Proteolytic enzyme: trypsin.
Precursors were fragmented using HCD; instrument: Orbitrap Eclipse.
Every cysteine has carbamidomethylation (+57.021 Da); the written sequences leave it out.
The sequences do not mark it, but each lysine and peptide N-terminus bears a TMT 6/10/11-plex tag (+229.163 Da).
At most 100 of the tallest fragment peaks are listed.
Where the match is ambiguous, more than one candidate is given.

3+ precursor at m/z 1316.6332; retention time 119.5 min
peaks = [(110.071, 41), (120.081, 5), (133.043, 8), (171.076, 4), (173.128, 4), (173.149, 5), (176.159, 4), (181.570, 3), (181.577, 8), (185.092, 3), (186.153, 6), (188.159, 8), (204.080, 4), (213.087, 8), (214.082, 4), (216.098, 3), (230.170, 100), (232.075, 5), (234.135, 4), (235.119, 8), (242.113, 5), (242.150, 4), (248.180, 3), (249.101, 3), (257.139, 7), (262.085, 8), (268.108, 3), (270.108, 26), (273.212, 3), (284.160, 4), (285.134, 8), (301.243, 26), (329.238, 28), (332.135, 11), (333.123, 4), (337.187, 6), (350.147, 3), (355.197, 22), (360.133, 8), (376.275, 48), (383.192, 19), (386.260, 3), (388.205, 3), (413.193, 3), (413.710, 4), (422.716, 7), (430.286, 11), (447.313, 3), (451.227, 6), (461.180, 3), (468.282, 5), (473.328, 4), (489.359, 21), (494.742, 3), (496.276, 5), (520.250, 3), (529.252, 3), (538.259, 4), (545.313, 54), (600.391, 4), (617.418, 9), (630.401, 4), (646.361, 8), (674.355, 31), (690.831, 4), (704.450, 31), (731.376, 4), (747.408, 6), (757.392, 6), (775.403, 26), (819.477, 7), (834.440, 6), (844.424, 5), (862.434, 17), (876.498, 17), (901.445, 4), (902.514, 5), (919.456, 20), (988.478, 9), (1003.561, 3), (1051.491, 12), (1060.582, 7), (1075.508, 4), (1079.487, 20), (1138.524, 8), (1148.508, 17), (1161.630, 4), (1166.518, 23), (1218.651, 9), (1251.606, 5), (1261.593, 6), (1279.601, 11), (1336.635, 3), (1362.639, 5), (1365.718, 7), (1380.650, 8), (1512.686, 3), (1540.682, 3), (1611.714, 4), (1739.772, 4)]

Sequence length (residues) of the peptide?
The peptide is 32 residues long.

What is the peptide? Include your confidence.
#1 VTDETSGCSLTCAQFHPDGLIFGTGTM[Oxidation]DSQIK (confidence 99%)

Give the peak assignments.
230.170 is cleaved tag, 545.313 is b3, 376.275 is y1, 110.071 is immonium H, 704.450 is y4, 674.355 is b4, 329.238 is b1, 301.243 is a1, 270.108 is internal PDG, 775.403 is b5, 1166.518 is b9, 489.359 is y2, 1079.487 is b8, 919.456 is b7, 383.192 is internal PDGL, 1148.508 is b9-18, 862.434 is b6, 1051.491 is a8, 1279.601 is b10, 430.286 is b2, 617.418 is y3, 1218.651 is y10-64, 646.361 is a4, 213.087 is internal PD, 262.085 is internal TC, 285.134 is internal FH, 235.119 is internal HP, 1380.650 is b11, 360.133 is internal CAQ, 133.043 is immonium C(cam), 1138.524 is a9, 1060.582 is y8-64, 819.477 is y5, 257.139 is internal FH-28, 1365.718 is y11-64, 757.392 is b5-18, 1261.593 is b10-18, 747.408 is a5, 834.440 is a6, 844.424 is b6-18, 902.514 is y6-64, 120.081 is immonium F, 496.276 is internal PDGLI, 232.075 is internal CA, 1362.639 is b11-18, 1251.606 is a10, 901.445 is b7-18, 204.080 is internal CA-28, 1161.630 is y9-64, 1739.772 is b14, 1611.714 is b13, 333.123 is internal TCA, 242.150 is internal QI, 600.391 is y3-17, 413.193 is internal QFH, 216.098 is internal SQ, 1540.682 is b12, 350.147 is internal HPD, 461.180 is internal TCAQ, 1003.561 is y7-64, 185.092 is internal PD-28, 1512.686 is a12

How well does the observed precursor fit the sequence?
The calculated m/z is 1316.6337, so the error is -0.4 ppm.

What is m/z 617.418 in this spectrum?
Peak at m/z 617.418, assigned y3: the last 3 residues (QIK), charge 1+.

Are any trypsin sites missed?
None were missed.